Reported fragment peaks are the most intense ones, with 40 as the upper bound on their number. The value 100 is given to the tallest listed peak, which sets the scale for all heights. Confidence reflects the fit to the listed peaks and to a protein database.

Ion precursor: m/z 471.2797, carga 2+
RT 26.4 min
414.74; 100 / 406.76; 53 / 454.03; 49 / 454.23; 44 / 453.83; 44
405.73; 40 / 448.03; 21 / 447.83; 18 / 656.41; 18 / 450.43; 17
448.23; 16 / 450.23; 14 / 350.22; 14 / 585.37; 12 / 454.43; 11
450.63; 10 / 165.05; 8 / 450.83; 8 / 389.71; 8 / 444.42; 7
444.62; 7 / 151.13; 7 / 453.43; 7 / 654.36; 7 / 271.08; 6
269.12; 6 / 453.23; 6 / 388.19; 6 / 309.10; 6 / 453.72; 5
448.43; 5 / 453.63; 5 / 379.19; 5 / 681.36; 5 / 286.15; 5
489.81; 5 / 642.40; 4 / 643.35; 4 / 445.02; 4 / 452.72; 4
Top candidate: ERAPTVRL, 0.99
Mods: none; Formula: C40H72N14O12; Calculated mass: 940.5454 Da; Bonds covered: 5 of 7; Measured neutral mass: 940.545 Da; Order not shown by the fragments: P4-V6
Explained peaks: y7²⁺ = 406.76 | b7²⁺ = 405.73 | y6 = 656.41 | y5 = 585.37 | b6 = 654.36 | b2-NH3 = 269.12 | b2 = 286.15

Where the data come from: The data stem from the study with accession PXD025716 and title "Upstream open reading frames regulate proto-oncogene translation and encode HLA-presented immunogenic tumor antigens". This sample is of Homo sapiens origin. Conditions of this sample: material: CD34-enriched hematopoietic progenitor cells from mobilized blood; clinical group: benign (no hematological malignancy); extract: HLA class I peptides (W6/32 immunoaffinity); method: nano-LC-MS/MS, Orbitrap Fusion Lumos, CID, positive. The peptides were measured without protease digestion. Precursors were fragmented using CID.